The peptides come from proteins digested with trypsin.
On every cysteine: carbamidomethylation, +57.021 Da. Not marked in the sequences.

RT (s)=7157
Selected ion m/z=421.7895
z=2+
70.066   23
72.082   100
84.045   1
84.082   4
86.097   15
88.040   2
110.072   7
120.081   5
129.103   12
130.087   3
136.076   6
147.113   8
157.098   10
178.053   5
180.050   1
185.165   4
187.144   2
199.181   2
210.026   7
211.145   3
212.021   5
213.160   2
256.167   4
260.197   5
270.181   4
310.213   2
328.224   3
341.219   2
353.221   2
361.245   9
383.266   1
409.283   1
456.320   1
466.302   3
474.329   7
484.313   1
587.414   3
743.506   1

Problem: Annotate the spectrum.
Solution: 147.11 -> y1 | 260.20 -> y2 | 361.25 -> y3 | 474.33 -> y4 | 587.41 -> y5 | 743.51 -> y7 | 157.10 -> b2 | 256.17 -> b3 | 130.09 -> y1-17 | 456.32 -> y4-18 | 129.10 -> a2 | 185.17 -> internal VL-28 | 213.16 -> internal VL | 270.18 -> internal GVL | 310.21 -> internal LIT-18 | 328.22 -> internal LIT | 383.27 -> internal GVLI | 72.08 -> imm V | 84.08 -> imm K-17 | 86.10 -> imm L/I

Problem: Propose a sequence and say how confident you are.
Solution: VGVLITIK
Estimated confidence: 99%

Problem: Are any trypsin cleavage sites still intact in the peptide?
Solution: Missed cleavages: none.

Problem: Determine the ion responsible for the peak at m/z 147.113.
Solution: Ion y1 is the peak at m/z 147.113: the last residue (K), charge 1+.